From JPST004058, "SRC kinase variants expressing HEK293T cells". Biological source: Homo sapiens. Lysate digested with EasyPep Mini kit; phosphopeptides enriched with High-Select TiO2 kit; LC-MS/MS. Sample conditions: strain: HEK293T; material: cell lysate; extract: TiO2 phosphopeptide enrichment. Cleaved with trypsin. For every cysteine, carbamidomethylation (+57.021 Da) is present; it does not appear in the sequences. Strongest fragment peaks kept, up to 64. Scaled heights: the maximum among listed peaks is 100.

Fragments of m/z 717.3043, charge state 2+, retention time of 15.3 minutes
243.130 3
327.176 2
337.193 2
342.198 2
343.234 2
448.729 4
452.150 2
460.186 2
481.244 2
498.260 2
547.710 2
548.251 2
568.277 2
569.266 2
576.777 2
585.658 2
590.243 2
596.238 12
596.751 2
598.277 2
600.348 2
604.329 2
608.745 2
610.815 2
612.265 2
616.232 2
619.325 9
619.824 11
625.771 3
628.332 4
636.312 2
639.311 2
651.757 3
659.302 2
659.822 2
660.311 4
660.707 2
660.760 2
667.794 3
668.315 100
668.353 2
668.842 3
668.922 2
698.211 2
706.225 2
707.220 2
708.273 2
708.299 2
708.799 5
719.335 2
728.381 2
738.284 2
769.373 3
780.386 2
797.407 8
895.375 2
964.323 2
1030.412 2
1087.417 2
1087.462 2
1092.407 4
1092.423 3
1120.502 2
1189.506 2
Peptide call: IEVKEES(ph)PQS(ph)K
Reliability: almost certain
Chemical formula: C54H94N14O27P2 | Calculated monoisotopic mass: 1432.5888 Da | Share of listed intensity explained: 55% | Bonds covered: 7 of 10 | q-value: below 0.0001 | Protein match: Protein 4.1 (EPB41, P11171) | Neutral mass: 1432.594 Da | Order not shown by the fragments: P8-Q9, S10-K11
Fragment annotation: 243.13 b2, 342.20 b3, 596.24 y9++, 651.76 y10-H2O++, 660.76 y10++, 668.32 precursor-H3PO4++, 706.23 y5, 708.30 precursor-H2O++, 708.80 precursor-NH3++, 728.38 b6, 797.41 b7-H3PO4, 895.38 b7, 964.32 y7, 1092.41 y8, 1120.50 b9, 1189.51 b10-H3PO4